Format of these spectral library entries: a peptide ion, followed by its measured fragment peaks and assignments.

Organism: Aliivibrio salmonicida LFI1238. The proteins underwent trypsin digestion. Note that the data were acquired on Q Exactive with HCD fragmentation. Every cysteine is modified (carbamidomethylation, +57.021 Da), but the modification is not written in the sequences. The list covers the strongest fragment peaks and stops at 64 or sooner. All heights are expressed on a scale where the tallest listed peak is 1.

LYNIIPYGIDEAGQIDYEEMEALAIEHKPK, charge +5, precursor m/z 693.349
244.165  0.33 (y2)
245.077  0.23 (internal DE)
249.160  0.23 (a2)
251.103  0.19 (internal DY-CO)
257.124  0.09 (internal AGQ)
259.092  0.09 (internal EE)
261.090  0.07 (internal EM)
261.123  0.10 (internal PY)
266.161  0.18 (internal HK)
277.155  0.23 (b2)
278.113  0.17 (internal YN)
279.097  0.09 (internal DY)
293.113  0.08 (internal YE)
316.114  0.11 (internal DEA)
318.145  0.22 (internal PYG)
332.125  0.11 (internal MEA)
341.218  0.14 (internal NII)
372.260  0.14 (y3)
391.197  1.00 (b3)
395.204  0.08 (internal EHK)
403.234  0.13 (y7-NH3²⁺)
408.140  0.08 (internal DYE)
431.229  0.13 (internal IPYG)
454.303  0.07
459.260  0.12
476.287  0.35 (a4)
500.250  0.06
504.282  0.65 (b4)
508.289  0.08 (internal IEHK)
509.320  0.13 (y4)
537.183  0.09 (internal DYEE)
546.256  0.26 (internal PYGID)
572.345  0.08
579.325  0.14
589.372  0.08 (a5)
600.339  0.09 (b5-NH3)
617.366  0.25 (b5)
633.848  0.08 (y11²⁺)
638.362  0.18 (y5)
675.298  0.20 (internal PYGIDE)
698.368  0.14 (y12²⁺)
714.418  0.07 (b6)
719.338  0.06
746.335  0.13
751.446  0.16 (y6)
762.889  0.16 (y13²⁺)
820.382  0.11
822.483  0.30 (y7)
844.422  0.25 (y14²⁺)
849.459  0.10
901.935  0.46 (y15²⁺)
919.493  0.07
920.495  0.10
921.497  0.12
931.416  0.18
934.503  0.08 (b8)
935.575  0.15 (y8)
958.478  0.22 (y16²⁺)
1006.606  0.16 (y9)
1051.019  0.10 (y18²⁺)
1135.649  0.15 (y10)
1159.524  0.07
1266.689  0.09 (y11)
1395.732  0.06 (y12)
Probability: 0.99

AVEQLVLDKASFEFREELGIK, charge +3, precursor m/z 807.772
170.092  0.30
171.113  1.00 (b2)
175.119  0.15
185.165  0.30 (internal LV-CO)
197.128  0.17
201.123  0.21 (internal VE-CO)
213.087  0.24
213.160  0.27 (internal LV)
214.155  0.16 (internal QL-CO)
215.139  0.13
218.096  0.22
226.119  0.26
229.118  0.26 (internal VE)
240.098  0.81 (internal EQ-H2O)
242.150  0.21 (internal QL)
244.129  0.24 (internal DK)
246.091  0.17
246.126  0.30
258.108  0.93 (internal EQ)
260.197  0.17 (y2)
274.121  0.21
284.124  0.41
300.155  0.48 (b3)
317.182  0.24
317.218  0.46 (y3)
325.187  0.18
341.218  0.15 (internal QLV)
353.182  0.54 (internal EQL-H2O)
357.177  0.21 (internal VEQ)
369.213  0.14
371.193  0.36 (internal EQL)
397.208  0.18
428.214  0.39 (b4)
430.302  0.41 (y4)
452.250  0.17
470.262  0.14 (internal VEQL)
496.280  0.32 (y8²⁺)
541.298  0.36 (b5)
702.385  0.16
713.373  0.20 (y12²⁺)
745.067  0.15
745.401  0.24
751.070  0.13 (y19³⁺)
777.420  0.53 (y13²⁺)
834.933  0.43 (y14²⁺)
839.437  0.14
891.475  0.79 (y15²⁺)
941.009  0.83 (y16²⁺)
945.994  0.13
991.557  0.19 (y8)
997.553  0.43 (y17²⁺)
998.053  0.62 (y17²⁺ M+1)
1053.071  0.19 (y18-NH3²⁺)
1061.581  0.16 (y18²⁺)
1117.596  0.15 (y19-NH3²⁺)
1120.600  0.15 (y9)
1126.103  0.29 (y19²⁺)
1248.640  0.15
1267.671  0.15 (y10)
1354.700  0.40 (y11)
1425.739  0.38 (y12)
1522.756  0.15
1553.832  0.13 (y13)
1668.860  0.13 (y14)
Probability: 0.99

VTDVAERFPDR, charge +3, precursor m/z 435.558
92.175  0.09
98.985  0.10
102.055  0.06 (Imm-E)
110.072  0.05
112.087  0.09 (Imm-R-NH3)
116.071  0.08
120.081  0.14 (Imm-F)
128.107  0.44
129.102  0.67
130.086  0.18
133.043  0.06
138.091  0.06
143.118  0.06
147.113  0.26
155.118  0.09
171.076  0.08
173.128  0.66 (a2)
175.119  1.00 (y1)
183.113  0.05 (b2-H2O)
185.165  0.38
186.124  0.12
187.108  0.28 (internal DV-CO)
189.087  0.05 (internal TD-CO)
197.128  0.05
200.139  0.05
201.087  0.05 (internal AE)
201.123  0.30 (b2)
204.134  0.38
215.102  0.14 (internal DV)
217.082  0.12 (internal TD)
226.118  0.06
244.129  0.09
278.153  0.06
315.202  0.07
316.150  0.07 (b3)
317.217  0.09
345.688  0.16 (y5²⁺)
379.160  0.06
386.239  0.05
387.198  0.07 (y3)
392.196  0.06
416.287  0.06
445.728  0.21 (y7²⁺)
450.796  0.07
495.262  0.68 (y8²⁺)
519.271  0.07
531.313  0.06
534.269  0.11 (y4)
551.827  0.09
552.775  0.71 (y9²⁺)
581.788  0.05
594.292  0.05 (y10-H2O²⁺)
595.343  0.42
603.299  0.84 (y10²⁺)
608.290  0.07
656.308  0.18
659.405  0.08
673.341  0.05 (y5-NH3)
772.491  0.07
802.383  0.07 (y6-NH3)
815.403  0.07
873.418  0.08 (y7-NH3)
930.432  0.10
1031.476  0.07
Probability: 0.99

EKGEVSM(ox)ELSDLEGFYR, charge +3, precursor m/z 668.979
147.113  0.15
153.066  0.08
158.092  0.10 (y1-NH3)
171.076  0.08
171.149  0.12
173.129  0.17 (internal LS-CO)
175.119  0.49 (y1)
183.113  0.09 (internal LS-H2O)
185.093  0.07
185.165  0.09
187.072  0.12 (internal GE)
187.144  0.11
197.128  0.12
199.144  0.10
199.181  0.18
201.123  0.33 (internal LS)
207.113  0.07
213.087  0.08
215.139  0.22 (internal EL-CO)
217.082  0.11
226.118  0.08
227.176  0.10
229.119  0.17 (internal EV)
232.140  0.08
233.165  0.27
234.124  0.07
235.075  0.12 (internal SM(ox))
240.134  0.32 (b2-H2O)
243.134  0.19 (internal EL)
249.124  0.09
258.145  0.15 (b2)
261.160  0.11
277.085  0.13 (internal M(ox)E)
293.114  0.08
321.156  0.13 (y2-NH3)
338.182  0.16 (y2)
359.029  0.07
361.027  0.07
364.117  0.20 (internal SM(ox)E)
426.198  0.09 (b4-H2O)
464.250  0.09
485.251  0.09 (y3)
525.269  0.18 (b5-H2O)
526.243  0.22
542.272  1.00 (y4)
587.297  0.11
612.301  0.07 (b6-H2O)
641.270  0.11
643.323  0.08
671.315  0.65 (y5)
700.381  0.15
742.319  0.40
771.420  0.31
784.399  0.47 (y6)
841.388  0.13
888.376  0.13 (b8-H2O)
899.425  0.38 (y7)
906.388  0.26 (b8)
934.479  0.10
942.434  0.14
968.447  0.07 (y8-H2O)
986.458  0.85 (y8)
1063.526  0.07
1099.543  0.12 (y9)
Probability: 0.99

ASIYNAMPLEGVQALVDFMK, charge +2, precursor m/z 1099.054
173.128  0.06 (internal SI-CO)
183.149  0.13 (internal PL-CO)
186.087  0.10 (internal NA)
201.123  0.06 (internal SI)
211.144  0.13 (internal PL)
219.080  0.06
228.134  0.07 (internal VQ)
249.160  0.07 (internal IY-CO)
254.150  0.31 (b3-H2O)
272.160  0.12 (b3)
277.154  0.07 (internal IY)
278.113  0.28 (internal YN)
278.153  0.09 (y2)
292.165  0.06
310.176  0.07
317.128  0.07 (internal NAM)
326.146  0.06
340.186  0.14 (internal PLE)
346.176  0.06
349.150  0.36 (internal YNA)
356.193  0.06 (internal GVQA)
361.117  0.06
375.166  0.06
387.167  0.07
391.197  0.06 (internal IYN)
397.208  0.11 (internal PLEG)
417.213  0.06 (b4-H2O)
418.172  0.06
425.221  0.10 (y3)
439.229  0.06
460.218  0.07
462.234  0.06 (internal IYNA)
468.281  0.09
469.277  0.07
496.276  0.12 (internal PLEGV)
504.246  0.08
514.230  0.10
531.256  0.28 (b5-H2O)
532.242  0.13 (b5-NH3)
540.248  0.21 (y4)
549.266  0.07 (b5)
557.271  0.07
575.281  0.11
585.265  0.07
602.293  0.10 (b6-H2O)
603.274  0.12 (b6-NH3)
620.303  0.22 (b6)
624.335  0.10 (internal PLEGVQ)
639.316  0.13 (y5)
658.318  0.19
695.372  0.14
752.401  0.12 (y6)
808.456  0.15
823.437  0.12 (y7)
907.524  0.11
934.470  0.09 (y8-NH3)
951.496  0.09 (y8)
1022.552  0.14
1107.586  0.18 (y10)
1236.630  0.09 (y11)
1260.655  0.06
1446.766  1.00 (y13)
1577.807  0.15 (y14)
1578.810  0.16 (y14 M+1)
Probability: 0.99